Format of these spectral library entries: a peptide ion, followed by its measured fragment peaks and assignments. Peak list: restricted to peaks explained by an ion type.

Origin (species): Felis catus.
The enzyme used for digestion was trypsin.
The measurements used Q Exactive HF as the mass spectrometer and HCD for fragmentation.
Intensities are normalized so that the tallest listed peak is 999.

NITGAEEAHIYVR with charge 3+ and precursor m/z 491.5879
102.055 66 imm. E
110.071 226 imm. H
129.065 81 int GA
131.081 33 int TG-CO
136.075 61 imm. Y
158.092 70 y1-NH3+
159.076 310 int TG
173.092 27 int AE-CO
175.118 304 y1+
200.139 999 a2+
201.086 64 int AE
209.103 72 int AH
211.107 28 b2-NH3+
212.102 34 int TGA-H2O
228.133 110 b2+
230.114 126 int TGA
257.160 27 y2-NH3+
259.092 35 int EE
274.187 42 y2+
322.187 28 int AHI
330.129 29 int AEE
338.143 31 int EAH
344.199 41 y5++
437.250 280 y3+
499.756 31 y8-H2O++
550.334 311 y4+
572.789 68 y10++
687.392 315 y5+
758.428 283 y6+
887.471 199 y7+
998.505 26 y8-H2O+
1016.515 138 y8+
1087.551 41 y9+
Assignment confidence: secure, 99%